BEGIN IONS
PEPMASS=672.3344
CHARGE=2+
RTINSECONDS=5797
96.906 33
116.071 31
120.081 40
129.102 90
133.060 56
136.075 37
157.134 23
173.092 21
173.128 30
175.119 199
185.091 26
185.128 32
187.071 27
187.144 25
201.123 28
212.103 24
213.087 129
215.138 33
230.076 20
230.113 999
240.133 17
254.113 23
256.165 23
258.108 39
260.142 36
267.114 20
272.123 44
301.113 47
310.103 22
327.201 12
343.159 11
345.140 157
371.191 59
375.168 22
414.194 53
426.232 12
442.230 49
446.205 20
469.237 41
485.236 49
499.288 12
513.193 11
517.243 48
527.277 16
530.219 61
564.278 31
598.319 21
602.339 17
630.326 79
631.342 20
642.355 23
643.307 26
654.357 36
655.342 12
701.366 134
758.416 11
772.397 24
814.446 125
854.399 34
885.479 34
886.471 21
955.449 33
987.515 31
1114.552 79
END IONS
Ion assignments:
  133.060 y1 +N
  230.113 y2 +P
  345.140 y3 +D
  530.219 y5 +AN
  643.307 y6 +I
  260.142 b2 +MK
  375.168 b3 +D
  446.205 b4 +A
  517.243 b5 +A
  630.326 b6 +I
  701.366 b7 +A
  814.446 b8 +I
  885.479 b9 +A
  1114.552 b11 +ND
  212.103 y2-H2O
  213.087 y2-NH3
  513.193 y5-NH3
  157.134 int(AI-CO)
  185.128 int(AI)
  187.071 int(DA)
  230.076 int(ND)
  256.165 int(AAI)
  258.108 int(DAA)
  301.113 int(AND)
  327.201 int(AAIA)
  371.191 int(DAAI)
  414.194 int(IAND)
Top candidate: MKDAAIAIANDPN
ID confidence: 0.99
Molecular formula: C56H94N16O20S
Calculated mass: 1342.6551 Da
Cleavages seen: 11 of 12
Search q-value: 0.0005
Order not shown by the fragments: M1-K2

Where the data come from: The proteins had been digested by trypsin. Mass spectrometer Q Exactive, fragmentation HCD.